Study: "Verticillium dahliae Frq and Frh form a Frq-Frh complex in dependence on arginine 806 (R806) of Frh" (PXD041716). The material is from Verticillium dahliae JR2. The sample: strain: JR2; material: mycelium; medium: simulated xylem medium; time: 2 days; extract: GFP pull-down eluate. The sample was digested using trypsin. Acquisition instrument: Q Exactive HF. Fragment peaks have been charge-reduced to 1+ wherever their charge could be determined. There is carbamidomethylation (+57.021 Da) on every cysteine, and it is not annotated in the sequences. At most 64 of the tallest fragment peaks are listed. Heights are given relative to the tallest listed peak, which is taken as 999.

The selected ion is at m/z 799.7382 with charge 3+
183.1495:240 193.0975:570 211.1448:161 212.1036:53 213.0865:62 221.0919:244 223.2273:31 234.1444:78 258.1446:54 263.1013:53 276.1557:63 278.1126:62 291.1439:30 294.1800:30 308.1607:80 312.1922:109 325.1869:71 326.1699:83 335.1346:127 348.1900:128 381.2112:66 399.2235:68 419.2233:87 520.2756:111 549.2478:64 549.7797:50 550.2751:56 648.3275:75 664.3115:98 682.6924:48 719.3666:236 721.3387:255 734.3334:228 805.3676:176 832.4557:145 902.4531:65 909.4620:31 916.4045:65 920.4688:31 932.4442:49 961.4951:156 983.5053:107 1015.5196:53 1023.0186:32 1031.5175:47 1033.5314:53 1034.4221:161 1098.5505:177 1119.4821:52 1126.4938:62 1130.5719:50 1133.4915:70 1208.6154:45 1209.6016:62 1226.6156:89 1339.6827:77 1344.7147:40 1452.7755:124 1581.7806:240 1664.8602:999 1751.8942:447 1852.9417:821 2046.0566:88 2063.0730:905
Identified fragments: 234.14 -> y2; 348.19 -> y3; 419.22 -> y4; 520.28 -> y5; 648.33 -> y6; 719.37 -> y7; 832.46 -> y8; 961.50 -> y9; 1098.55 -> y10; 549.78 -> y10++; 1226.62 -> y11; 1339.68 -> y12; 1452.78 -> y13; 1664.86 -> y15; 1751.89 -> y16; 1852.94 -> y17; 983.51 -> y18++; 2063.07 -> y19; 221.09 -> b2; 335.13 -> b3; 1208.62 -> y11-H2O; 1209.60 -> y11-NH3; 2046.06 -> y19-NH3; 193.10 -> a2; 183.15 -> internal-PL-CO; 211.14 -> internal-PL; 212.10 -> internal-NP; 213.09 -> internal-PD; 278.11 -> internal-YN; 294.18 -> internal-PLT-H2O; 312.19 -> internal-PLT; 325.19 -> internal-NPL; 326.17 -> internal-PDL; 399.22 -> internal-PLTS
Assignment: GYNPLTSPDLLQHEIAQTANSK, 99%
Chemical formula: C104H165N29O36
Bond coverage: 18 of 21
Protein: Phospho-2-dehydro-3-deoxyheptonate aldolase (BJF96_g4741, A0A2J8FQD2)